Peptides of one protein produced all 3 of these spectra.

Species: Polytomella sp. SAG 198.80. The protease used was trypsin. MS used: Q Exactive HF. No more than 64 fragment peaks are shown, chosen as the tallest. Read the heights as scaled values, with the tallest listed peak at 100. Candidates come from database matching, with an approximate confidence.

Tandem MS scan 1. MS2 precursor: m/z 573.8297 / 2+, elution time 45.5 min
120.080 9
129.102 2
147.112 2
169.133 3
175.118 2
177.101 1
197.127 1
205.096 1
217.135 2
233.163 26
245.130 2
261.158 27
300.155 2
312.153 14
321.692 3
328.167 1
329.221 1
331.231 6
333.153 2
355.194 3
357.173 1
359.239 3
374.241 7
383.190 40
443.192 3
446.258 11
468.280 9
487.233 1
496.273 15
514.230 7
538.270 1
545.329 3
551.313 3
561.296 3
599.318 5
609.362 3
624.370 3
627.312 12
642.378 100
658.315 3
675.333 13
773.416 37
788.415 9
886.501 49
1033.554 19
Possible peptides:
1. IFLMPVDAIK - near certain
Explained peaks: 147.112 is y1; 331.231 is y3; 446.258 is y4; 545.329 is y5; 642.378 is y6; 321.692 is y6++; 773.416 is y7; 886.501 is y8; 261.158 is b2; 374.241 is b3; 129.102 is y1-H2O; 624.370 is y6-H2O; 233.163 is a2; 169.133 is internal PV-CO; 197.127 is internal PV; 217.135 is internal LM-CO; 245.130 is internal LM; 300.155 is internal DAI; 312.153 is internal PVD; 328.167 is internal MPV; 383.190 is internal PVDA; 443.192 is internal MPVD; 496.273 is internal PVDAI; 120.080 is immonium F

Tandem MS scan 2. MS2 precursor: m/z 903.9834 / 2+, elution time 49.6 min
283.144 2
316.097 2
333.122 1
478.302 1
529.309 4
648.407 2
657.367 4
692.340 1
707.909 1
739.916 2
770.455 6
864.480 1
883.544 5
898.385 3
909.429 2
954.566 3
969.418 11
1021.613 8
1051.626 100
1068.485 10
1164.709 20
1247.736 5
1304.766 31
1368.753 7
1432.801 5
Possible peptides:
1. FYQGM(+15.99)LPALLQGPLSR - near certain
Explained peaks: 529.309 is y5; 657.367 is y6; 770.455 is y7; 883.544 is y8; 954.566 is y9; 1051.626 is y10; 1164.709 is y11; 1368.753 is y13; 1304.766 is y13-CH4SO; 739.916 is y14-H2O++; 692.340 is b6-CH4SO; 283.144 is a2; 333.122 is internal QGM(+15.99)

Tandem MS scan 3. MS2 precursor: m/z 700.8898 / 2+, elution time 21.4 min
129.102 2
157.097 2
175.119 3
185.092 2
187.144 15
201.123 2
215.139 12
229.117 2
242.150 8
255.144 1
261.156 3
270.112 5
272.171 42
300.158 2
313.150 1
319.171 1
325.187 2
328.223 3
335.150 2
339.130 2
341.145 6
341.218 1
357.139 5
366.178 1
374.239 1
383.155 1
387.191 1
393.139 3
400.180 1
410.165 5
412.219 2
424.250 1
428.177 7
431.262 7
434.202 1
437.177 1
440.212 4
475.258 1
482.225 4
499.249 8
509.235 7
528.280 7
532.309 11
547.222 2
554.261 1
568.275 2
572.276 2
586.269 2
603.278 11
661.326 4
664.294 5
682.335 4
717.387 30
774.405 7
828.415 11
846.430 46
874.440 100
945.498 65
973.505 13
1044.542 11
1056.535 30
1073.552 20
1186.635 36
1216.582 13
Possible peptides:
1. TILQVEGQTGLNK - near certain
Explained peaks: 261.156 is y2; 374.239 is y3; 431.262 is y4; 532.309 is y5; 717.387 is y7; 846.430 is y8; 945.498 is y9; 1073.552 is y10; 1186.635 is y11; 215.139 is b2; 328.223 is b3; 129.102 is y1-H2O; 828.415 is y8-H2O; 1056.535 is y10-NH3; 528.280 is y10-H2O++; 187.144 is a2; 201.123 is internal VE-CO; 229.117 is internal VE; 242.150 is internal LQ; 341.218 is internal LQV

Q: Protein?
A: Mitochondrial carrier protein (PPAR00522_LOCUS7748, A0A7S0UTU9, Polytomella parva).

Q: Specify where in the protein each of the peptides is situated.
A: FYQGMLPALLQGPLSR (161-176), IFLMPVDAIK (213-222), TILQVEGQTGLNK (223-235).

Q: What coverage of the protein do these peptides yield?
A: 39 of 386 amino acid residues (10%).